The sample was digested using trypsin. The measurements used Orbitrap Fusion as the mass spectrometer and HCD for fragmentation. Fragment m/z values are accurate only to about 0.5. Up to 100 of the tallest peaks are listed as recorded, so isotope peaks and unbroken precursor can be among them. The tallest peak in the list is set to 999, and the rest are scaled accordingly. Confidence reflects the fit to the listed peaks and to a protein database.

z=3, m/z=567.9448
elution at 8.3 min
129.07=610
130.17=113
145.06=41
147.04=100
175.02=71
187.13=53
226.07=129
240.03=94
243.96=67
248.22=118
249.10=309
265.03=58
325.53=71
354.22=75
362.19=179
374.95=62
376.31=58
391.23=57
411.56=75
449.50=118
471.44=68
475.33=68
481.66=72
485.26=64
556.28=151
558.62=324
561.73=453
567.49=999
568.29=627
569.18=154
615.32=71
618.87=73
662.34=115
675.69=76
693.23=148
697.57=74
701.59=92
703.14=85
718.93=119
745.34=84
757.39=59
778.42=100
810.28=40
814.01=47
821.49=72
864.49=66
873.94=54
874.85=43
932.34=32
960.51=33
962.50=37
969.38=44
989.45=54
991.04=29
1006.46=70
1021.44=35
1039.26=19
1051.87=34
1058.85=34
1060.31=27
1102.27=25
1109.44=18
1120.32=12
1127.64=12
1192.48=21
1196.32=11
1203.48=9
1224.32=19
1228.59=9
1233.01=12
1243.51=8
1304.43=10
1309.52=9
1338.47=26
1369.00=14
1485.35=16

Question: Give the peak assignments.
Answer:
y1	147.04
y3	362.19
y6	693.23
y7	821.49
y7^2	411.56
y8^2	475.33
y9	1006.46
y11^2	618.87
y13^2	718.93
b10^2	556.28
y1-H2O	129.07
y8-NH3	932.34
b2-NH3	249.10
b14^2 or y14-H2O^2	778.42
p-H2O^3	561.73

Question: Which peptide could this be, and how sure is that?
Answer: QHLSVMGQKTDDTNK [0.99]

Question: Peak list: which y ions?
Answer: y1, y3, y6, y7, y8, y9, y11 and y13.

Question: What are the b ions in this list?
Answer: b10.

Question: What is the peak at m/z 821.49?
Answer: Peak at m/z 821.49, assigned y7: the last 7 residues (KTDDTNK), charge 1+.